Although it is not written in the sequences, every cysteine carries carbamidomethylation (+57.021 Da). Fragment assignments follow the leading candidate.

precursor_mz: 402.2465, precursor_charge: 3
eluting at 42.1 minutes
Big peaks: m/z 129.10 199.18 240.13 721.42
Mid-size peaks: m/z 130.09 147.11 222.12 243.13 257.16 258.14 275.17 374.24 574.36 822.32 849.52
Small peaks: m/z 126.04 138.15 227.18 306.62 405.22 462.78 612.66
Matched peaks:
mz,ion
129.10,y(1)-H2O
130.09,y(1)-NH3
147.11,y(1)
199.18,a(2)
227.18,b(2)
243.13,internal LE
257.16,y(2)-H2O
258.14,y(2)-NH3
275.17,y(2)
374.24,y(3)
405.22,internal EKF
574.36,y(5)
721.42,y(6)
849.52,y(7)
Call: LLEKFSLVQK
Match confidence: 0.99
PTMs: none
Monoisotopic mass: 1203.7227 Da
Error: -4.2 ppm
Share of listed intensity explained: 81%
Bonds covered: 7 of 9
Neutral mass: 1203.718 Da
Residues the ladder does not order: S6-L7

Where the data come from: The sample is from Homo sapiens. The proteins underwent trypsin digestion. Fragmented by HCD.